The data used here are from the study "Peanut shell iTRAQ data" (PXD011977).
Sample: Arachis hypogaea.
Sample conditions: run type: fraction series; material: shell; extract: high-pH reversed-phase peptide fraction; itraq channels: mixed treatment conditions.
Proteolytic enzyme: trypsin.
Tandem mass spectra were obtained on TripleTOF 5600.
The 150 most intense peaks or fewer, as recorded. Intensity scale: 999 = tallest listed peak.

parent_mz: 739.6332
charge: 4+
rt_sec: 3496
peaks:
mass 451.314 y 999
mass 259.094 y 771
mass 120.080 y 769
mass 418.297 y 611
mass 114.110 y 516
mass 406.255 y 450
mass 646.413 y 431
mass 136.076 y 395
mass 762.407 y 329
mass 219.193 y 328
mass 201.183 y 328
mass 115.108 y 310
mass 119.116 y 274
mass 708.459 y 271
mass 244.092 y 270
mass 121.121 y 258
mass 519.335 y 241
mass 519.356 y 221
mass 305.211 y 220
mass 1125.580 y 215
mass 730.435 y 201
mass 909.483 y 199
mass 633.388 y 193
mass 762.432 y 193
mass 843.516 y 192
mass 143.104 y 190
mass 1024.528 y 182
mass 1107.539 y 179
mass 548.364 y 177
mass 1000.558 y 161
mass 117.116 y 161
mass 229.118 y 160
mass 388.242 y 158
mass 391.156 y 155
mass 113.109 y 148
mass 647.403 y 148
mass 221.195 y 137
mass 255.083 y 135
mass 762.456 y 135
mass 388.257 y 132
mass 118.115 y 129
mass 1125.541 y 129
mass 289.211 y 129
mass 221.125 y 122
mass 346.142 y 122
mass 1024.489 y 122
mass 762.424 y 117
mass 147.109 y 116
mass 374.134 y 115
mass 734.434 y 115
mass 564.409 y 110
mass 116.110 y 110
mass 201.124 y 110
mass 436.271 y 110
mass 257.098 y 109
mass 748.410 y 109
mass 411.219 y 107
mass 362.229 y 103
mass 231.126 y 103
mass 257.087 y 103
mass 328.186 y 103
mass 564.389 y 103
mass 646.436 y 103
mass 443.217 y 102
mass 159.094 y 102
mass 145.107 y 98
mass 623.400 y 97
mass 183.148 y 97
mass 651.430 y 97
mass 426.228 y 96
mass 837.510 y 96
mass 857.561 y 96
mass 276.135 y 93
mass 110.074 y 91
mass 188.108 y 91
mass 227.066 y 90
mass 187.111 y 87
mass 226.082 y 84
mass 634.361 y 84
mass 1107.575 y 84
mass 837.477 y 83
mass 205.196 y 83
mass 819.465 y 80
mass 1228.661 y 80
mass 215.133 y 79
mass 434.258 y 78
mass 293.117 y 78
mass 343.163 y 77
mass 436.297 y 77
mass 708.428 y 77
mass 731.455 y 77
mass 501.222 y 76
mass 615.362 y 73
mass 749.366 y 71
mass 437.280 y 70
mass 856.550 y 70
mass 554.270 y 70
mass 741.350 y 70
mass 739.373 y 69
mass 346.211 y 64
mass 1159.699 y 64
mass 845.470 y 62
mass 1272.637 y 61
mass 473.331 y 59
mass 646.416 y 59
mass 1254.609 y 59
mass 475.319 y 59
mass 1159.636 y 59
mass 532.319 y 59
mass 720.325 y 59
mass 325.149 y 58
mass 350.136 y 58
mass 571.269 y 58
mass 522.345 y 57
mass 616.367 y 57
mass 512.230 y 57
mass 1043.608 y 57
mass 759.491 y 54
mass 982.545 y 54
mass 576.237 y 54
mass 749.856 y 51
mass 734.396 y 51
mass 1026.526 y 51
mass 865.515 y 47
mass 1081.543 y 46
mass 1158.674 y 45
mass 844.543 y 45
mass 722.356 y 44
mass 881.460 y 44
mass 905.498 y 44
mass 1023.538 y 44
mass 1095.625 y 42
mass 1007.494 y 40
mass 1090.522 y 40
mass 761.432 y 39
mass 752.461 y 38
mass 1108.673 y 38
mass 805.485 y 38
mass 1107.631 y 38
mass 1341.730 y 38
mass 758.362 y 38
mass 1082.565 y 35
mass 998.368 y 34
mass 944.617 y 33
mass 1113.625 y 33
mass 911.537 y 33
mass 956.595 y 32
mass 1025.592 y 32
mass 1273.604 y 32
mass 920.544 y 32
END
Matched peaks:
reporter ion: 113.109
reporter ion: 114.110
reporter ion: 115.108
reporter ion: 116.110
reporter ion: 117.116
reporter ion: 118.115
reporter ion: 119.116
reporter ion: 121.121
imm. Y: 136.076
whole tag: 305.211
DVL internal: 328.186
QDV internal: 343.163
y4-NH3 2+: 346.211
YEG internal: 350.136
b1: 406.255
y1: 451.314
b2: 519.335
y2: 564.409
b3-H2O: 615.362
b3-H2O iso1: 616.367
b3: 633.388
y3: 651.430
y4: 708.459
a4: 734.434
b4: 762.432
y5: 837.510
b5: 909.483
y6-H2O: 982.545
y6: 1000.558
b6-NH3: 1007.494
b6: 1024.528
y7-H2O: 1095.625
b7-H2O: 1107.575
y7: 1113.625
b7: 1125.580
y8: 1228.661
b8-H2O: 1254.609
b8: 1272.637
y9: 1341.730
Sequence: [iTRAQ8plex]-TINEFDTFQDVLDIYEGSLK[iTRAQ8plex] (confidence 99%)
Formula: C120[13C]14H207N29[15N]2O43
Explained intensity: 36%
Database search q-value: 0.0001
Observed mass: 2954.504 Da